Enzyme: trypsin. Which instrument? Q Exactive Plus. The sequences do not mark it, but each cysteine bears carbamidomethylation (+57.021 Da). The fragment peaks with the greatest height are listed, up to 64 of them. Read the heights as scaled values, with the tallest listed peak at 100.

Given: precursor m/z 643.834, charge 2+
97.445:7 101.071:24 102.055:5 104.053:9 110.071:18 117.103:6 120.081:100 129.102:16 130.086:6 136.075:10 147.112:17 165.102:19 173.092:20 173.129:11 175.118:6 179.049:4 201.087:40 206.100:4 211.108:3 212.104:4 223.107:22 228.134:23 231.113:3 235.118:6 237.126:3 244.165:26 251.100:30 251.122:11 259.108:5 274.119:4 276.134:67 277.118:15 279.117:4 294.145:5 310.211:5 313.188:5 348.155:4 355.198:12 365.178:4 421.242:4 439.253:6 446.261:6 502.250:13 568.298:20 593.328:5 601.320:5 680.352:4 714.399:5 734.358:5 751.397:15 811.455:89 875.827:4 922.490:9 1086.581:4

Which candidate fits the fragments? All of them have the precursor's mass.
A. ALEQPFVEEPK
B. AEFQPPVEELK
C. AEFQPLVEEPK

Answer: C

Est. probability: 99%
Fragment annotation: y1+ at 147.112 | y2+ at 244.165 | y4+ at 502.250 | y5+ at 601.320 | y6+ at 714.399 | y7+ at 811.455 | y9+ at 1086.581 | b2+ at 201.087 | b3+ at 348.155 | y1-H2O+ at 129.102 | y1-NH3+ at 130.086 | y3-H2O+ at 355.198 | y8-NH3+ at 922.490 | a2+ at 173.092 | int. EF-H2O at 259.108 | int. FQ at 276.134 | int. EF at 277.118 | int. PLV at 310.211 | int. PLVE at 439.253 | int. PLVEE at 568.298 | immonium Q at 101.071 | immonium E at 102.055 | immonium F at 120.081